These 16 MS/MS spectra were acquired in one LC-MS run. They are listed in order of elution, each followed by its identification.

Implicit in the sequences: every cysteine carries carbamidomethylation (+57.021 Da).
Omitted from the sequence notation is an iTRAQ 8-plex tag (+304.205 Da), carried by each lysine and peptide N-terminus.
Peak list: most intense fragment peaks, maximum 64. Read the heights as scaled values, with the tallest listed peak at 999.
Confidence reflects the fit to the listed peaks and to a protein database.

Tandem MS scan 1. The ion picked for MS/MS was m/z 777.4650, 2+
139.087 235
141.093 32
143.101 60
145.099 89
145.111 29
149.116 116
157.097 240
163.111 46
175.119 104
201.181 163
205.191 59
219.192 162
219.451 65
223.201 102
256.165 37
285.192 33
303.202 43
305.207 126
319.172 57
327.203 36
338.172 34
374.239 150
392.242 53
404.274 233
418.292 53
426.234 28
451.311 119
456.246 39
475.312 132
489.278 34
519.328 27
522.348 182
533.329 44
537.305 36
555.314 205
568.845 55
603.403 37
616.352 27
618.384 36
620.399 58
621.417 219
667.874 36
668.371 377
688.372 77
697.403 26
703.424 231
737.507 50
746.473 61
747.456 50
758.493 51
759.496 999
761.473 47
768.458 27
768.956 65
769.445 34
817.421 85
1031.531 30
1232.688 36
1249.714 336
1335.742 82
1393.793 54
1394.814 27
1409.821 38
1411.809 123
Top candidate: KEAQAVSGR - good, 90%
Theoretical neutral mass: 1552.9147 Da; Bond coverage: 6 of 8; Protein: Laminin subunit alpha (C7M84_002668, A0A423TQC0); Protein positions: 2002-2010; Taxon: Penaeus vannamei
Fragment assignments: 175.119 = y1 +R; 319.172 = y3 +SG; 489.278 = y5 +AV; 688.372 = y7 +AQ; 817.421 = y8 +E; 737.507 = b1 +K; 533.329 = b4++ +EAQ; 568.845 = b5++ +A; 618.384 = b6++ +V; 768.458 = parent-H2O++; 768.956 = parent-NH3++

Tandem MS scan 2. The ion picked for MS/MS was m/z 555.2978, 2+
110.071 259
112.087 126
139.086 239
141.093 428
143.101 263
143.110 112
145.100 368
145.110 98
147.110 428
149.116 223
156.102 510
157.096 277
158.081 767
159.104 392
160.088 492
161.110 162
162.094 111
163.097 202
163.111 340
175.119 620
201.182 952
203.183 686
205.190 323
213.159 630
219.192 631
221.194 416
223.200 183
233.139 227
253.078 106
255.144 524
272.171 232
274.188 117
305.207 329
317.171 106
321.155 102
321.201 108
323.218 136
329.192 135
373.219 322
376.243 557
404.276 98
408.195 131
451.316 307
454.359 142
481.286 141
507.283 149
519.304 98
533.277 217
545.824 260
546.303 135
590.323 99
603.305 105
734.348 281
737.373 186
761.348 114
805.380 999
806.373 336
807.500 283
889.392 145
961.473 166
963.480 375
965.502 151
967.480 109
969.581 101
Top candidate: AMTETPR - firm, 98%
Theoretical neutral mass: 1108.5853 Da; Bond coverage: 5 of 6; Protein: Uncharacterized protein (C7M84_002121, A0A423TRU5); Protein positions: 751-757; Taxon: Penaeus vannamei
Fragment assignments: 175.119 = y1 +R; 272.171 = y2 +P; 373.219 = y3 +T; 603.305 = y5 +TE; 734.348 = y6 +M; 376.243 = b1 +A; 507.283 = b2 +M; 737.373 = b4 +TE; 255.144 = y2-NH3; 590.323 = b3-H2O; 546.303 = parent-H2O++; 112.087 = immonium R-NH3

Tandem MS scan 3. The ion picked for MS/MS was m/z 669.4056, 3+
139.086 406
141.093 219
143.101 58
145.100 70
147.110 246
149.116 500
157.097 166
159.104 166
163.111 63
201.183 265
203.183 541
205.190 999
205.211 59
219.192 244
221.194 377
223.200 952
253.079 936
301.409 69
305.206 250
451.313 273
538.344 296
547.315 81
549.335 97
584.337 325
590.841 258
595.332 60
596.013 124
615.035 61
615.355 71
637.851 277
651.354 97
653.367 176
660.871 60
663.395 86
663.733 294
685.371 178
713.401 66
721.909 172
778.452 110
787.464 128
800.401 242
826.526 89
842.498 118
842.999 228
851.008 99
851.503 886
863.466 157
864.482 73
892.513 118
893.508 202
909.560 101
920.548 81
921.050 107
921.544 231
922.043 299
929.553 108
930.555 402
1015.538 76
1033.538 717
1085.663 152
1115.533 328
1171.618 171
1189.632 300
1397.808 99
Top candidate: GKDRDVYIK - good, 90%
Theoretical neutral mass: 2005.2088 Da; Bond coverage: 4 of 8; Protein: Alpha glucosidase (C7M84_014136, A0A423SUA5); Protein positions: 371-379; Taxon: Penaeus vannamei
Fragment assignments: 451.313 = y1 +K; 826.526 = y4 +VYI; 549.335 = y6++ +RD; 909.560 = b3 +GKD; 590.841 = b5++ +RD; 721.909 = b7++ +VY; 778.452 = b8++ +I; 892.513 = b3-NH3; 713.401 = b7-NH3++; 663.395 = parent-H2O+++; 663.733 = parent-NH3+++

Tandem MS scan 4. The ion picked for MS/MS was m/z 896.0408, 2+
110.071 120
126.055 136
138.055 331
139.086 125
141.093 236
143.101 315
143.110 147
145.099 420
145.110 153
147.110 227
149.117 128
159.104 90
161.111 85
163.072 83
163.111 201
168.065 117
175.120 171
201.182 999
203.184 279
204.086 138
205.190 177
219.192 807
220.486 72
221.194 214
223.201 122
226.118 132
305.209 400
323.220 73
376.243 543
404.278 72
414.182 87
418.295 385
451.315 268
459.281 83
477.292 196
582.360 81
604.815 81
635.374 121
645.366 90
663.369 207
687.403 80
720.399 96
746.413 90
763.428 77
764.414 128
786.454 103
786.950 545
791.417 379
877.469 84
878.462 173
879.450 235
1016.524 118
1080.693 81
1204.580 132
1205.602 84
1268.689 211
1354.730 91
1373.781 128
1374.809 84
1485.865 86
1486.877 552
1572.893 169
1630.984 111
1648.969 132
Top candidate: ITKEEMK - good, 90%
Theoretical neutral mass: 1790.0740 Da; Bond coverage: 4 of 6; Protein: Ankyrin-2-like (C7M84_009642, A0A423T6A9); Protein positions: 1710-1716; Taxon: Penaeus vannamei
Fragment assignments: 451.315 = y1 +K; 582.360 = y2 +M; 1373.781 = y6; 687.403 = y6++; 418.295 = b1 +I; 1080.693 = b4 +TKE

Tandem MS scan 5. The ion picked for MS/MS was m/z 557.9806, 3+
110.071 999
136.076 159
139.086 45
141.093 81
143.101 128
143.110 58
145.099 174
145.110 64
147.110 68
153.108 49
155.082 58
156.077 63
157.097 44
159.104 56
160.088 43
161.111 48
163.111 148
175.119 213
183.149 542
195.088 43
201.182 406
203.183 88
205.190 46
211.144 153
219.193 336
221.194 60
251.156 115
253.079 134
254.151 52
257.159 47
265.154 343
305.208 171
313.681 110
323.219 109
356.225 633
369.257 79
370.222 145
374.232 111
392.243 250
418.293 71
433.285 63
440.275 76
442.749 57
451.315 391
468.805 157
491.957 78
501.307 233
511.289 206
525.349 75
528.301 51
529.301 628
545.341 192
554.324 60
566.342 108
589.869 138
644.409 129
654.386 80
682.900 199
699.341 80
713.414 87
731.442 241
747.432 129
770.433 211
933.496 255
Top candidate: SHPIYGFDK - firm, 99%
Theoretical neutral mass: 1670.9242 Da; Bond coverage: 8 of 8
Fragment assignments: 451.315 = y1 +K; 566.342 = y2 +D; 713.414 = y3 +F; 770.433 = y4 +G; 933.496 = y5 +Y; 392.243 = b1 +S; 529.301 = b2 +H; 265.154 = b2++; 313.681 = b3++ +P; 370.222 = b4++ +I; 511.289 = b2-H2O; 442.749 = b5-H2O++; 501.307 = a2; 110.071 = immonium H; 136.076 = immonium Y

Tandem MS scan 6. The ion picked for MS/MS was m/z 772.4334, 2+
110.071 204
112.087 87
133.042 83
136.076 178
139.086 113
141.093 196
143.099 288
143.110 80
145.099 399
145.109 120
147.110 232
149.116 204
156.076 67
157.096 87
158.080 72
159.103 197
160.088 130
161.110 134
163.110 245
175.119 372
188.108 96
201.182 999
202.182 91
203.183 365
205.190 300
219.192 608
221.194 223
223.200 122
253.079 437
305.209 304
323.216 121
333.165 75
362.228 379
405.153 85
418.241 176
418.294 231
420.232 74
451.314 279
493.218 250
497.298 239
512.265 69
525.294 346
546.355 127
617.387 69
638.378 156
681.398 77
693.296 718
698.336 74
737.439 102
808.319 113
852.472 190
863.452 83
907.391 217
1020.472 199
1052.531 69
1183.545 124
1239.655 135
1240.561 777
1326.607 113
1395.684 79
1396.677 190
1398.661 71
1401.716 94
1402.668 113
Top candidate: LQAMDTEK - good, 90%
Theoretical neutral mass: 1542.8537 Da; Bond coverage: 5 of 7
Fragment assignments: 451.314 = y1 +K; 681.398 = y3 +TE; 418.294 = b1 +L; 546.355 = b2 +Q; 617.387 = b3 +A; 863.452 = b5 +MD; 305.209 = tag ion

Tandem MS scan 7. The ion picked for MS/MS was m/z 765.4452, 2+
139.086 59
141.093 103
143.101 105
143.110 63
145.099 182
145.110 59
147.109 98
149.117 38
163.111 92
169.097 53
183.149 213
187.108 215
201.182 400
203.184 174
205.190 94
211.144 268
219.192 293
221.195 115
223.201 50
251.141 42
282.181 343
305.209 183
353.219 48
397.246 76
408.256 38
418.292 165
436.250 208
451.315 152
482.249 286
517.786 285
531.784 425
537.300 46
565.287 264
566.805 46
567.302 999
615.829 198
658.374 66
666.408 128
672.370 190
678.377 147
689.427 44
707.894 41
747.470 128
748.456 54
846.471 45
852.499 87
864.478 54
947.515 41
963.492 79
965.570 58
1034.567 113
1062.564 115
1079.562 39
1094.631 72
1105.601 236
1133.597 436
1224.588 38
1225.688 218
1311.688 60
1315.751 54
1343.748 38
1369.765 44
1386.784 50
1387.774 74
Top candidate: MEISVTNK - good, 90%
Theoretical neutral mass: 1528.8744 Da; Bond coverage: 5 of 7; Protein: Ferritin 2 (C7M84_023351, A0A423U462); Protein positions: 11-18; Taxon: Penaeus vannamei
Fragment assignments: 451.315 = y1 +K; 666.408 = y3 +TN; 852.499 = y5 +SV; 965.570 = y6 +I; 1094.631 = y7 +E; 436.250 = b1 +M; 565.287 = b2 +E; 678.377 = b3 +I; 864.478 = b5 +SV; 1079.562 = b7 +TN; 747.470 = y4-H2O; 748.456 = y4-NH3; 846.471 = b5-H2O; 947.515 = b6-H2O; 408.256 = a1; 537.300 = a2; 305.209 = tag ion

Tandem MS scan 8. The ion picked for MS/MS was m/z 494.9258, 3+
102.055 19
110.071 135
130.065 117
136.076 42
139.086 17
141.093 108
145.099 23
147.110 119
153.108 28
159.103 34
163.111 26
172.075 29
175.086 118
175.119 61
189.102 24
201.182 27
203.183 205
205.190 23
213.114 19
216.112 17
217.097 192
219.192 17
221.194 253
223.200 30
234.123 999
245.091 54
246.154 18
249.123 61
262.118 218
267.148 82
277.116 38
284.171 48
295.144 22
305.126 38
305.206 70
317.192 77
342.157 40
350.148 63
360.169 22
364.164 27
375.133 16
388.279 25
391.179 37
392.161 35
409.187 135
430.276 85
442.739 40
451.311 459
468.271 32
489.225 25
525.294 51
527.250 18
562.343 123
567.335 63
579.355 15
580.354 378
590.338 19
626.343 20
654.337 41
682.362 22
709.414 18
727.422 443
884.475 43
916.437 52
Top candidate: YGEFDHIAAR - good, 90%
Theoretical neutral mass: 1481.7570 Da; Bond coverage: 9 of 9
Fragment assignments: 175.119 = y1 +R; 246.154 = y2 +A; 317.192 = y3 +A; 430.276 = y4 +I; 567.335 = y5 +H; 284.171 = y5++; 682.362 = y6 +D; 468.271 = b1 +Y; 525.294 = b2 +G; 654.337 = b3 +E; 916.437 = b5 +FD; 527.250 = b6++ +H; 626.343 = a3; 102.055 = immonium E; 110.071 = immonium H; 136.076 = immonium Y

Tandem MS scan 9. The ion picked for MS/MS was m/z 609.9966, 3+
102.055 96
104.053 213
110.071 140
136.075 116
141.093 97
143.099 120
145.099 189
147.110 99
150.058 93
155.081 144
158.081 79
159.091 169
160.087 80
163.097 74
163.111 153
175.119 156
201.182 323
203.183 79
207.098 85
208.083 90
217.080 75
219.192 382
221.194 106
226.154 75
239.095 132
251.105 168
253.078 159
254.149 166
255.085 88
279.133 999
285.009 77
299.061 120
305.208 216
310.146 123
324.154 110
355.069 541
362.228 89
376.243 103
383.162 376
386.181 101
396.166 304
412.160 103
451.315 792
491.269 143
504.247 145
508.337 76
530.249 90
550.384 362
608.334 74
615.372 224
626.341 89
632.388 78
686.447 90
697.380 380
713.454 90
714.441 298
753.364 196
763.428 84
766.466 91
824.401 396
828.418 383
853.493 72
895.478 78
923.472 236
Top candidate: FSSAMFSSEVK - firm, 99%
Theoretical neutral mass: 1826.9698 Da; Bond coverage: 7 of 10; Protein: Enhancer of mRNA-decapping protein 4 (C7M84_011046, A0A423T2L6); Protein positions: 75-85; Taxon: Penaeus vannamei
Fragment assignments: 451.315 = y1 +K; 550.384 = y2 +V; 766.466 = y4 +SE; 853.493 = y5 +S; 626.341 = b3 +FSS; 697.380 = b4 +A; 828.418 = b5 +M; 608.334 = b3-H2O; 102.055 = immonium E; 104.053 = immonium M

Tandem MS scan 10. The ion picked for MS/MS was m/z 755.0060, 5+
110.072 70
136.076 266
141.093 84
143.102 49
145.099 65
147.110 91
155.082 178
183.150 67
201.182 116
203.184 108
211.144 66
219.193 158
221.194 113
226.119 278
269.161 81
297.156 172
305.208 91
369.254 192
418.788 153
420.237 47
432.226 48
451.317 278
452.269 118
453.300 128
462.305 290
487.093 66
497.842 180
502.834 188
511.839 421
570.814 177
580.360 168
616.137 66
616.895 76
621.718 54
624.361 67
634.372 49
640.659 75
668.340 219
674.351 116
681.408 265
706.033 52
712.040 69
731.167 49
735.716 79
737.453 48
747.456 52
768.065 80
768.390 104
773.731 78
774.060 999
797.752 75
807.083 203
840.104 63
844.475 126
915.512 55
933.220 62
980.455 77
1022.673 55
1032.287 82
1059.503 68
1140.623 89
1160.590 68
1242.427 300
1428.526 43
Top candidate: DTIIIYQGHHGDHGATIADVVLPGAAYTEK - firm, 99%
Theoretical neutral mass: 3769.9889 Da; Bond coverage: 16 of 29; Protein: NADH-ubiquinone oxidoreductase 75 kDa subunit, mitochondrial (C7M84_016367, A0A423SNE0); Protein positions: 444-473; Taxon: Penaeus vannamei
Fragment assignments: 451.317 = y1 +K; 580.360 = y2 +E; 681.408 = y3 +T; 844.475 = y4 +Y; 915.512 = y5 +A; 1140.623 = y8 +PGA; 570.814 = y8++; 420.237 = b1 +D; 634.372 = b3 +TI; 747.456 = b4 +I; 640.659 = b15+++; 674.351 = b16+++ +T; 712.040 = b17+++ +I; 735.716 = b18+++ +A; 1160.590 = b19++ +D; 774.060 = b19+++; 807.083 = b20+++ +V; 840.104 = b21+++ +V; 226.119 = int(PGA); 297.156 = int(PGAA); 110.072 = immonium H; 136.076 = immonium Y

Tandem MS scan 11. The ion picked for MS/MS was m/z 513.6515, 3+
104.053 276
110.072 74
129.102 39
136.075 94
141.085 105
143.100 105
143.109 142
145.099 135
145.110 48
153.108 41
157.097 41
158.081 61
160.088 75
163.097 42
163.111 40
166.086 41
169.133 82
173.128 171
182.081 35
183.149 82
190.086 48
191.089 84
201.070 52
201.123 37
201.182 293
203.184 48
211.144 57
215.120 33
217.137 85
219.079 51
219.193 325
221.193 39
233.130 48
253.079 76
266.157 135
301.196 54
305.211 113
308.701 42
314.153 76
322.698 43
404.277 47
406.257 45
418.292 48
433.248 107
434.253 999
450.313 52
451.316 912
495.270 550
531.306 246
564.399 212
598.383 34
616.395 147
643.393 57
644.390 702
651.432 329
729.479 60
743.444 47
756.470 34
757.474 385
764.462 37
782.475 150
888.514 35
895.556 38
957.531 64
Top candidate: EPILMSLK - firm, 99%
Theoretical neutral mass: 1537.9363 Da; Bond coverage: 7 of 7; Protein: Coronin (C7M84_011876, A0A423T0V7); Protein positions: 388-395; Taxon: Penaeus vannamei
Fragment assignments: 451.316 = y1 +K; 564.399 = y2 +L; 651.432 = y3 +S; 782.475 = y4 +M; 895.556 = y5 +L; 434.253 = b1 +E; 531.306 = b2 +P; 644.390 = b3 +I; 757.474 = b4 +L; 888.514 = b5 +M; 764.462 = y4-H2O; 957.531 = b6-H2O; 406.257 = a1; 616.395 = a3; 729.479 = a4; 173.128 = int(SL-CO); 183.149 = int(PI-CO); 201.070 = int(MS-H2O); 201.123 = int(SL); 211.144 = int(PI); 219.079 = int(MS); 104.053 = immonium M; 305.211 = tag ion

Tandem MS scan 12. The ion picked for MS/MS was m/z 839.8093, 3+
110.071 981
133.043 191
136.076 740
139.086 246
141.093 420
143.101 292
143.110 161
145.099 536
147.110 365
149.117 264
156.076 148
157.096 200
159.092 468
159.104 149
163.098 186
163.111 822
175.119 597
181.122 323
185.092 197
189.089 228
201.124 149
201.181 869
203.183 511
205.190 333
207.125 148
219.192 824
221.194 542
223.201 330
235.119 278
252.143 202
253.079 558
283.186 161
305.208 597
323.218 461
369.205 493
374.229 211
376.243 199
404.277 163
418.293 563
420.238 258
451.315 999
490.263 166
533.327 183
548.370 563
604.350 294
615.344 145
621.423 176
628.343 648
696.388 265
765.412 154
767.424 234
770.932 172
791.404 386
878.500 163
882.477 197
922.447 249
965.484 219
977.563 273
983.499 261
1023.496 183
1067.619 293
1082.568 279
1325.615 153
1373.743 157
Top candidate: IM[+15.9949]AELVPHAGSIEDIGLK - good, 90%
Theoretical neutral mass: 2516.4134 Da; Bond coverage: 6 of 17; Protein: Apoptosis inhibitor (C7M84_000538, A0A3R7MEY7); Protein positions: 297-314; Taxon: Penaeus vannamei
Fragment assignments: 451.315 = y1 +K; 621.423 = y3 +GL; 770.932 = y12++; 418.293 = b1 +I; 765.412 = b4 +M[+15.9949]AE; 878.500 = b5 +L; 977.563 = b6 +V; 110.071 = immonium H

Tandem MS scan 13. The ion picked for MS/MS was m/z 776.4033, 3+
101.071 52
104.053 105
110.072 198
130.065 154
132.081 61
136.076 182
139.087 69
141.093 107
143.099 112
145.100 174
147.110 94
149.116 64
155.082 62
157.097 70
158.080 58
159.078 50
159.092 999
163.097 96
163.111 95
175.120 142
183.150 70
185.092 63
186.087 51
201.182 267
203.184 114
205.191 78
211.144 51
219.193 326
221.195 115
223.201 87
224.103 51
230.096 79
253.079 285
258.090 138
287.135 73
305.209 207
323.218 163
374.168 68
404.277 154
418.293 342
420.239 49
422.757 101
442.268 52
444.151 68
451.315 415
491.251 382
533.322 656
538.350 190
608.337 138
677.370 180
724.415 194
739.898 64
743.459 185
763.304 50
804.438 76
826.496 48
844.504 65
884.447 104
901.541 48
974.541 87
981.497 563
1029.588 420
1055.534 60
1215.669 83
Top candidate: LDPLTGQWMPCGESK - firm, 99%
Theoretical neutral mass: 2326.1911 Da; Bond coverage: 12 of 14; Protein: Projectin (C7M84_009914, A0A423T5F8); Protein positions: 88-102; Taxon: Penaeus vannamei
Fragment assignments: 451.315 = y1 +K; 538.350 = y2 +S; 724.415 = y4 +GE; 884.447 = y5 +C; 981.497 = y6 +P; 491.251 = y6++; 418.293 = b1 +L; 533.322 = b2 +D; 743.459 = b4 +PL; 844.504 = b5 +T; 901.541 = b6 +G; 1029.588 = b7 +Q; 1215.669 = b8 +W; 826.496 = b5-H2O; 183.150 = int(PL-CO); 186.087 = int(GQ); 211.144 = int(PL); 230.096 = int(PC-CO); 258.090 = int(PC); 287.135 = int(TGQ); 444.151 = int(PCGE); 101.071 = immonium Q; 104.053 = immonium M; 159.092 = immonium W

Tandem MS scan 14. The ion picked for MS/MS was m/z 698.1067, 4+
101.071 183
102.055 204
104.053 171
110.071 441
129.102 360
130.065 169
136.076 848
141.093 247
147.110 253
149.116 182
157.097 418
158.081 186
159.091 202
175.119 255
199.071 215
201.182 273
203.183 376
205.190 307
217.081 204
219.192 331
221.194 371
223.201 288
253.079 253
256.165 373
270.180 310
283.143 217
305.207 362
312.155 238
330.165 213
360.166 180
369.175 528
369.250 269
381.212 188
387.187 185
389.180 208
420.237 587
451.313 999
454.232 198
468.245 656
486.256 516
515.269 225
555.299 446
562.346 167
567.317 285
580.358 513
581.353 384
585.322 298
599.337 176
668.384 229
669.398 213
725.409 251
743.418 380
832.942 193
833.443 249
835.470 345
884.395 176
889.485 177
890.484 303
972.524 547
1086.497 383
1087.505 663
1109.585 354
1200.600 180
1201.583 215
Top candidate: DM[+15.9949]TSEQLDDVLLHHTEIVFAR - good, 90%
Theoretical neutral mass: 2788.4008 Da; Bond coverage: 9 of 20
Fragment assignments: 175.119 = y1 +R; 835.470 = y7; 972.524 = y8 +H; 1109.585 = y9 +H; 555.299 = y9++; 668.384 = y11++ +LL; 832.942 = y14++ +DDV; 889.485 = y15++ +L; 420.237 = b1 +D; 884.395 = b5; 101.071 = immonium Q; 102.055 = immonium E; 104.053 = immonium M; 110.071 = immonium H; 833.443 = y14++ isotope

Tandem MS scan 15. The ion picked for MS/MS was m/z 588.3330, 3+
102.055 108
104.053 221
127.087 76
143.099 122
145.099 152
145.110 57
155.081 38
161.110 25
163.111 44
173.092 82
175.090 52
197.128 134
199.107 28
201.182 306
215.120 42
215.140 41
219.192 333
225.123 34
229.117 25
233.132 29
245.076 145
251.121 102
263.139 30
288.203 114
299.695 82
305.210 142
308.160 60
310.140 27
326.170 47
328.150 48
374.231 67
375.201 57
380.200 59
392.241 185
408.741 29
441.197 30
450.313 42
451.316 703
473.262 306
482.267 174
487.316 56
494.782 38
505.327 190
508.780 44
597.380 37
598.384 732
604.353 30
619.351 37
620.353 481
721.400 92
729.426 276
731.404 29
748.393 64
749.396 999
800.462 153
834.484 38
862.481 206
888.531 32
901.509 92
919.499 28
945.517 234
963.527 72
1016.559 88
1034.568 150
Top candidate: SIDEITAMFK - firm, 99%
Theoretical neutral mass: 1761.9796 Da; Bond coverage: 9 of 9; Protein: Major facilitator superfamily (MFS) profile domain-containing protein (C7M84_023555, A0A3R7NC82); Protein positions: 468-477; Taxon: Penaeus vannamei
Fragment assignments: 451.316 = y1 +K; 598.384 = y2 +F; 299.695 = y2++; 729.426 = y3 +M; 800.462 = y4 +A; 901.509 = y5 +T; 392.241 = b1 +S; 505.327 = b2 +I; 620.353 = b3 +D; 749.396 = b4 +E; 862.481 = b5 +I; 963.527 = b6 +T; 1034.568 = b7 +A; 487.316 = b2-H2O; 945.517 = b6-H2O; 1016.559 = b7-H2O; 721.400 = a4; 834.484 = a5; 155.081 = int(TA-H2O); 173.092 = int(TA); 197.128 = int(IT-H2O); 215.140 = int(IT); 229.117 = int(ID); 245.076 = int(DE); 102.055 = immonium E; 104.053 = immonium M; 305.210 = tag ion

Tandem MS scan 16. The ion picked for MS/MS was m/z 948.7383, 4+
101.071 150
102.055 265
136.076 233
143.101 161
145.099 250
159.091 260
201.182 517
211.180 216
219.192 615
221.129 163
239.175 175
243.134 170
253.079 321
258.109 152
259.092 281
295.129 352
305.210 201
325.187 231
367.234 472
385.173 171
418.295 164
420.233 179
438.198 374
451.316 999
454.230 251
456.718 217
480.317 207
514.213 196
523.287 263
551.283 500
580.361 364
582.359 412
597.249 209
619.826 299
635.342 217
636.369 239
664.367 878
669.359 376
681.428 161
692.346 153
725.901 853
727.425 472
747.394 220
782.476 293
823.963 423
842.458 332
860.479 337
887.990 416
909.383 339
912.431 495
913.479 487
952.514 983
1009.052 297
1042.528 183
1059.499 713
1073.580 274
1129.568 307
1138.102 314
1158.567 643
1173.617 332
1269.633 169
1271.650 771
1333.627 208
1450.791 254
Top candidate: EQGQLPGSHVLPVQELEEALGM[+15.9949]SEADFEK - firm, 99%
Theoretical neutral mass: 3790.9185 Da; Bond coverage: 19 of 28; Protein: Rhodanese domain-containing protein (C7M84_003837, A0A3R7PND5); Protein positions: 59-87; Taxon: Penaeus vannamei
Fragment assignments: 451.316 = y1 +K; 580.361 = y2 +E; 727.425 = y3 +F; 842.458 = y4 +D; 1042.528 = y6 +EA; 1129.568 = y7 +S; 1333.627 = y9 +GM[+15.9949]; 747.394 = b4; 860.479 = b5 +L; 619.826 = b9++; 669.359 = b10++ +V; 1450.791 = b11 +L; 725.901 = b11++; 823.963 = b13++ +PV; 887.990 = b14++ +Q; 952.514 = b15++ +E; 1009.052 = b16++ +L; 1073.580 = b17++ +E; 1138.102 = b18++ +E; 1173.617 = b19++ +A; 1269.633 = y9-CH4SO; 325.187 = int(PVQ); 454.230 = int(PVQE); 101.071 = immonium Q; 102.055 = immonium E; 305.210 = tag ion

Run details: The sample originates from Penaeus vannamei. Experimental condition: material: hepatopancreas; treatment: white spot syndrome virus infection; time: 12 h post infection. The digestion used trypsin. Acquired on Q Exactive HF.